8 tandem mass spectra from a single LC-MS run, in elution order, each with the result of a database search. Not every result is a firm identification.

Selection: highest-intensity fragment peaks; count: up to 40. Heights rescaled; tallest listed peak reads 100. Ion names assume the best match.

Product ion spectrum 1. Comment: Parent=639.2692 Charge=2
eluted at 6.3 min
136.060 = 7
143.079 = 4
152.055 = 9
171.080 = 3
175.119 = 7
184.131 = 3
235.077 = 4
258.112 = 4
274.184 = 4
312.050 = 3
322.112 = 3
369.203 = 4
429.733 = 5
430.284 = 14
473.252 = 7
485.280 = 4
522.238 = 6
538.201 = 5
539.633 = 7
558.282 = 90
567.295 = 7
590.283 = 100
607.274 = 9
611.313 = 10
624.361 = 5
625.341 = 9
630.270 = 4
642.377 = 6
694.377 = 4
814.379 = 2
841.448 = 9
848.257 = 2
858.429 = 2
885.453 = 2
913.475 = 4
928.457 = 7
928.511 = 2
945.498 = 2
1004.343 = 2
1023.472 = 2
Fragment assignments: y1+ +R 175.119 | y2+ +V 274.184 | y3+ +R 430.284 | y5+ +PD 642.377 | y8++ +SFS[Phospho] 522.238 | b2+ +SM[Oxidation] 235.077 | b3+ +S 322.112 | b7+ 848.257 | b8+ +R 1004.343 | y5-H2O+ 624.361 | y5-NH3+ 625.341 | y7-H3PO4++ 429.733 | y8-H3PO4+ 945.498 | y8-H3PO4++ 473.252 | b3-CH4SO+ 258.112 | b5-H3PO4+ 538.201 | parent-H3PO4++ 590.283 | parent-CH4SO++ 607.274 | parent-H2O++ 630.270
Proposed peptide: SM[Oxidation]SFS[Phospho]PDRVR
Confidence: 99%
Chemical formula: C49H81N16O20PS; Calculated monoisotopic mass: 1276.5271 Da; Measured neutral mass: 1276.524 Da

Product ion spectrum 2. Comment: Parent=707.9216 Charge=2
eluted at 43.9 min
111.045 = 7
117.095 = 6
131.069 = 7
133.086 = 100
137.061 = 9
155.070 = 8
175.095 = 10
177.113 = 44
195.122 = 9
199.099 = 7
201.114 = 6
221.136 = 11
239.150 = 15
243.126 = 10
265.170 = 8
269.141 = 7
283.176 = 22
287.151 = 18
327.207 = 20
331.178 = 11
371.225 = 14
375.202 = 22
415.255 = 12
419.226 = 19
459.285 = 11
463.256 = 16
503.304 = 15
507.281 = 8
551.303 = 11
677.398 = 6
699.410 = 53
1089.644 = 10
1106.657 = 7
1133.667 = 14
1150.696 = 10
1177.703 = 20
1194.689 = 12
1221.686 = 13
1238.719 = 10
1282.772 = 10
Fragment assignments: none made
Proposed peptide: not identified
Measured neutral mass: 1413.829 Da

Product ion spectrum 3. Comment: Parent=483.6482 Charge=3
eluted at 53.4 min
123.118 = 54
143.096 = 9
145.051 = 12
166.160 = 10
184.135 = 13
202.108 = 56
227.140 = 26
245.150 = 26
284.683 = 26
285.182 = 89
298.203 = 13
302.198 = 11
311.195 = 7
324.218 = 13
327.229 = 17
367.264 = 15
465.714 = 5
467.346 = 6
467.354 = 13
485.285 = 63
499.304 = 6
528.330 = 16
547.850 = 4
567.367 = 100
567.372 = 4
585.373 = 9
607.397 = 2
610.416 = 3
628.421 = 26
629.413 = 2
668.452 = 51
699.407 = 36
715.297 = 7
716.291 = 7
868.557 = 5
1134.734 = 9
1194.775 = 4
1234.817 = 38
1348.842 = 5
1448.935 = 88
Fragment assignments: none made
Proposed peptide: not identified
Measured neutral mass: 1447.923 Da

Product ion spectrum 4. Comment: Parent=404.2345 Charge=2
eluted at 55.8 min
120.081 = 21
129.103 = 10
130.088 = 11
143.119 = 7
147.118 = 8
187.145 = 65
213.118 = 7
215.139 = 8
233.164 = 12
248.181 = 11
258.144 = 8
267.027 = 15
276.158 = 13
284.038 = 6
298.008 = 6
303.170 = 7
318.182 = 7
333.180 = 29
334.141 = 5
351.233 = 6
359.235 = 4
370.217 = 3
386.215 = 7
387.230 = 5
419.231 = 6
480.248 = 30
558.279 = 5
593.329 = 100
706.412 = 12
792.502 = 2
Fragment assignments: y2+ +EK 276.158 | y3+ +G 333.180 | y4+ +F 480.248 | y5+ +L 593.329 | y6+ +L 706.412 | b2+ +TL 215.139 | y1-H2O+ 129.103 | y1-NH3+ 130.088 | y2-H2O+ 258.144 | a2+ 187.145 | internal-LFG 318.182 | internal-FGE 334.141 | immonium F 120.081
Proposed peptide: TLLFGEK
Confidence: 90%
Chemical formula: C38H62N8O11; Calculated monoisotopic mass: 806.4538 Da; Measured neutral mass: 806.454 Da

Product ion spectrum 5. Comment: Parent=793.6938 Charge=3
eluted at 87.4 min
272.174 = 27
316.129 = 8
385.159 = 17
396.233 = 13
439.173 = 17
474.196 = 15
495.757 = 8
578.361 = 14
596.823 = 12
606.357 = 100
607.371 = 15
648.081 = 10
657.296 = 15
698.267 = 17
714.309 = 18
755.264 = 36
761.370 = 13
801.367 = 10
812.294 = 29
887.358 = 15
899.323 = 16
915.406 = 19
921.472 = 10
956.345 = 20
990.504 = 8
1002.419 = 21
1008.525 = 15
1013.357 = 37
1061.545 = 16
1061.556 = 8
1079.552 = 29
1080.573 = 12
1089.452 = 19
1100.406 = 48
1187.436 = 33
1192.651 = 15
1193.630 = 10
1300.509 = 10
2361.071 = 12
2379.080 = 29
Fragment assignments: none made
Proposed peptide: no confident match
Measured neutral mass: 2378.060 Da

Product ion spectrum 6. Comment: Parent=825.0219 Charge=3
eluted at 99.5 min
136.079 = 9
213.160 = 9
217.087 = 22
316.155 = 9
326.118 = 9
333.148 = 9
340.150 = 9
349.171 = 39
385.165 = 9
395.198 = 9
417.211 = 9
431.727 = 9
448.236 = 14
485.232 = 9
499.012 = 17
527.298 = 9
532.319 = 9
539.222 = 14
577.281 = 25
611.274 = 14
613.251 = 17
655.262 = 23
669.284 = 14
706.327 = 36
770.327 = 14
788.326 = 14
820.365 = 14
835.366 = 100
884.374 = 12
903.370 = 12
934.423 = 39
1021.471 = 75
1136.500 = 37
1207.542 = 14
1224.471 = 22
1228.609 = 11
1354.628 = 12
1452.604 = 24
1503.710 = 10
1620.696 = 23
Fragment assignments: y3+ +DSK 349.171 | y4+ +V 448.236 | y5+ +E 577.281 | y6+ +E 706.327 | y7+ +E 835.366 | y8+ +V 934.423 | y9+ +S 1021.471 | y10+ +D 1136.500 | b3+ +SEV 316.155 | b10+ 1224.471 | b11++ +L 669.284 | b12+ +D 1452.604 | b13++ +S 770.327 | b15++ +VE 884.374 | b4-H3PO4+ 385.165 | b6-H3PO4+ 611.274 | b9-H2O++ 539.222 | b12-H3PO4+ 1354.628 | b14-H2O+ 1620.696
Proposed peptide: SEVS[Phospho]PERETELDSVEEEVDSK
Confidence: 95%
Chemical formula: C97H158N25O48P; Calculated monoisotopic mass: 2472.0429 Da; Measured neutral mass: 2472.044 Da

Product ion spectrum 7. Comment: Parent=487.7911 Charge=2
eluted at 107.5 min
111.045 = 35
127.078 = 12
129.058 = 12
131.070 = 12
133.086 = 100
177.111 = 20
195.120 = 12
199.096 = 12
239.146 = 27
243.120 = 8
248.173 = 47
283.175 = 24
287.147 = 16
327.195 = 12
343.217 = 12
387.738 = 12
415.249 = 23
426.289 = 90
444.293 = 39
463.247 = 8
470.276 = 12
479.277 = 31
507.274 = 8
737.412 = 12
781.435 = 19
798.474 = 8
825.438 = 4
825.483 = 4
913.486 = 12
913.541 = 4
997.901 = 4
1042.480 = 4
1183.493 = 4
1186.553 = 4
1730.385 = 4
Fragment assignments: none made
Proposed peptide: none found
Measured neutral mass: 973.568 Da

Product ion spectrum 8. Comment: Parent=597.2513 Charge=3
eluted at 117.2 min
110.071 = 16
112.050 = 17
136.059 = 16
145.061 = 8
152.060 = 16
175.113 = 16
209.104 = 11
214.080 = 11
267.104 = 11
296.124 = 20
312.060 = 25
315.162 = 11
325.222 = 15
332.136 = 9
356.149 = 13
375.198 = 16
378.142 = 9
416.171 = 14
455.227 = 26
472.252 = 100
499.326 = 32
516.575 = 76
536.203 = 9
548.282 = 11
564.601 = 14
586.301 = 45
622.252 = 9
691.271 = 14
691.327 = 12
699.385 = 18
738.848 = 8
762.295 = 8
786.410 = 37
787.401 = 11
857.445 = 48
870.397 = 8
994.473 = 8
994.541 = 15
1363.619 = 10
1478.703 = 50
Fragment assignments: y3+ +AER 375.198 | y4+ +P 472.252 | y5+ +N 586.301 | y6+ +I 699.385 | y7+ +S 786.410 | y8+ +A 857.445 | y12++ 691.327 | y13+ +P 1478.703 | b2+ +SG 145.061 | b3+ +S[Phospho] 312.060 | y4-NH3+ 455.227 | y12-H2O+ 1363.619 | b3-H3PO4+ 214.080 | parent-H3PO4+++ 564.601 | internal-HA 209.104 | internal-PEE 356.149 | internal-PEEEH 622.252 | immonium H 110.071
Proposed peptide: SGS[Phospho]PEEEHASINPAER
Confidence: 95%
Chemical formula: C69H109N22O32P; Calculated monoisotopic mass: 1788.7316 Da; Measured neutral mass: 1788.732 Da

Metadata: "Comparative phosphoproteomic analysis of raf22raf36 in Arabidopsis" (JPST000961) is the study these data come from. Species of origin: Arabidopsis thaliana. Proteins were cut into peptides with trypsin. The experiment used TripleTOF 5600 as its mass spectrometer.